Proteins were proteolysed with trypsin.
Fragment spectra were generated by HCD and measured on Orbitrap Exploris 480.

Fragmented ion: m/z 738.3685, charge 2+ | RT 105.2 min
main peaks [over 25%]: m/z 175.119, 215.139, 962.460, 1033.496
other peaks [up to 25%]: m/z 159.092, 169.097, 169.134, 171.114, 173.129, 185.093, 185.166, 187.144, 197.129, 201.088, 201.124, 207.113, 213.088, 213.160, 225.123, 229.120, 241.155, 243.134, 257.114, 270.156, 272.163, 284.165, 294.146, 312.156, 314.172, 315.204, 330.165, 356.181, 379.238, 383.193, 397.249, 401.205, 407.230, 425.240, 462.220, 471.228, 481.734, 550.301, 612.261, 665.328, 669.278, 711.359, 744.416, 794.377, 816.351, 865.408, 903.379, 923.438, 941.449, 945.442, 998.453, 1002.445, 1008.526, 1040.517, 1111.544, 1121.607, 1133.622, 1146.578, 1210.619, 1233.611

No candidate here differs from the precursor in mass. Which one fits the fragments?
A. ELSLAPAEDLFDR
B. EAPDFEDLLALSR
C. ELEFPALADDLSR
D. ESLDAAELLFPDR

The answer is A. Looking at matched b and y ions, we get 12 for A, 2 for B, 3 for C and 3 for D.

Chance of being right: 0.90
Peak assignments: 169.097: internal AP; 173.129: internal LS-28; 175.119: y1; 201.088: internal AE; 201.124: internal LS; 215.139: a2; 225.123: b2-18; 229.120: internal DL; 243.134: b2; 272.163: internal SLA; 312.156: b3-18; 330.165: b3; 425.240: b4-18; 481.734: y8(2+); 550.301: y4; 665.328: y5; 794.377: y6; 865.408: y7; 945.442: y8-17; 962.460: y8; 1033.496: y9; 1146.578: y10; 1233.611: y11